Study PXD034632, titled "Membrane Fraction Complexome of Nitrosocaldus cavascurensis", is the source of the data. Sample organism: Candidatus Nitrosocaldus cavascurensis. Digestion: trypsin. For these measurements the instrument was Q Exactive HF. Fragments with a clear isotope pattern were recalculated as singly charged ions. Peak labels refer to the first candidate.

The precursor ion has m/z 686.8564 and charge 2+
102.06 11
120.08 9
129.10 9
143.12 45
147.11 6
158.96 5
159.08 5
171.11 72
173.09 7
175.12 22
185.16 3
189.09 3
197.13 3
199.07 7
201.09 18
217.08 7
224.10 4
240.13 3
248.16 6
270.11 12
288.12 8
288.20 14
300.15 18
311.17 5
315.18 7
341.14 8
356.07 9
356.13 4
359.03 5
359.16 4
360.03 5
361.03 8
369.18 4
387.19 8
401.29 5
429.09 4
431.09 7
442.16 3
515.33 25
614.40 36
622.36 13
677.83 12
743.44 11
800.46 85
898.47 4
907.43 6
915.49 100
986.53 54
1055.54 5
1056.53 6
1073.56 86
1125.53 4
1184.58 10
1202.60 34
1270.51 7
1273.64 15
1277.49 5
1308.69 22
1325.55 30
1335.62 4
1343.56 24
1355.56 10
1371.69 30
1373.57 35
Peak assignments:
ion	m/z
y1+	175.12
y2+	288.20
y3+	401.29
y4+	515.33
y5+	614.40
y6+	743.44
y7+	800.46
y8+	915.49
y9+	986.53
y10+	1073.56
y11+	1202.60
y12+	1273.64
b2+	171.11
b3+	300.15
b4+	387.19
y8-NH3+	898.47
y10-H2O+	1055.54
y10-NH3+	1056.53
y11-H2O+	1184.58
b4-H2O+	369.18
a2+	143.12
internal-SA	159.08
internal-AE-CO	173.09
internal-ES-CO	189.09
internal-ES-H2O	199.07
internal-AE	201.09
internal-ES	217.08
internal-AES-H2O	270.11
internal-AES	288.12
internal-AESA	359.16
immonium E	102.06
Best match: VAESADGEVNILR (confidence 99%)
Modifications: none | Cleavages seen: 12 of 12 | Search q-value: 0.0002 | Source protein: Putative Amino acid transporter, APC family (NCAV_1655, A0A2K5AT36) | Organism: Candidatus Nitrosocaldus | Observed mass: 1371.698 Da | Order not fixed by the main ion series: none